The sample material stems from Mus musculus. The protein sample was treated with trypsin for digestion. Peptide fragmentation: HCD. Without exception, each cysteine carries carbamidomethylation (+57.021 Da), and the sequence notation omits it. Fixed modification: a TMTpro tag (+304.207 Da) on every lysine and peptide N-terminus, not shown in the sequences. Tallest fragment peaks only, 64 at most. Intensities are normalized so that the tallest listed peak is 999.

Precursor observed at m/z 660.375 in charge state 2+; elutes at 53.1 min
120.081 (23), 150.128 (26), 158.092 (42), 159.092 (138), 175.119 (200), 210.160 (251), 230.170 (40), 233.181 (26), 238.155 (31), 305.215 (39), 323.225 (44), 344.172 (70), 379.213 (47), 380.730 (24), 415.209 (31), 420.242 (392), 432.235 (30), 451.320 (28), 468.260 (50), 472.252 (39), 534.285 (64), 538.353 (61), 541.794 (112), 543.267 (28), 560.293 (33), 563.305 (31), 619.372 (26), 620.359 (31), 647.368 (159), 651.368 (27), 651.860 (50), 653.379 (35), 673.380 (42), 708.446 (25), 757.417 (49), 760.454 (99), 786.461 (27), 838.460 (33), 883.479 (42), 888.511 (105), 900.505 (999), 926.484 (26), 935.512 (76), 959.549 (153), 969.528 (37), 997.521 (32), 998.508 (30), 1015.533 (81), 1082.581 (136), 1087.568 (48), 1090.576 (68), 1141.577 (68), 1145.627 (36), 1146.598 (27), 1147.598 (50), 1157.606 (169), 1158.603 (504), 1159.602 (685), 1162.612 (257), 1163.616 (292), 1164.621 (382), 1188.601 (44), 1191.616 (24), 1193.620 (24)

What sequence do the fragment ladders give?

In neutral form, the 2+ precursor at m/z 660.375 has a mass of 1318.735 Da.

y-ion ladder, read starting at the C-terminus, from H2O plus a proton (19.018):
y1 175.119: +156.101 = R
y3 432.235: +257.116 = a gap that fits A + W, or E + Q (order open)
y4 560.293: +128.058 = Q
y5 673.380: +113.087 = L/I
y6 786.461: +113.081 = L/I
y7 900.505: +114.044 = N
Interval from the last y ion to the full peptide (MH+): 419.24 = maybe D, after taking off the terminal +304.21

b ladder from the N-terminus, baseline proton = 1.007:
b1 420.242: +419.235 = maybe D, after taking off the terminal +304.21
b2 534.285: +114.043 = N
b3 647.368: +113.083 = L/I
b4 760.454: +113.086 = L/I
b5 888.511: +128.057 = Q
b6 959.549: +71.038 = A
b7 1145.627: +186.078 = W
End of the b ladder to MH+ - H2O: 156.11 = R

That gives (419.235 Da)NLLQAWR; these steps do not settle the rest. I and L are not distinguished.

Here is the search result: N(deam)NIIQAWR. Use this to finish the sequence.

419.235: (tmtpro)-N(deam), 419.234 by calculation
Calculated mass 1318.732 Da; observed 1318.735 Da.

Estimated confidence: almost certain
Interpreted peaks:
175.119,y1
432.235,y3
560.293,y4
673.380,y5
786.461,y6
900.505,y7
420.242,b1
534.285,b2
647.368,b3
760.454,b4
888.511,b5
959.549,b6
1145.627,b7
158.092,y1-NH3
344.172,y2-NH3
415.209,y3-NH3
543.267,y4-NH3
883.479,y7-NH3
619.372,a3
651.368,prec-H2O++
651.860,prec-NH3++
159.092,immonium W
305.215,whole tag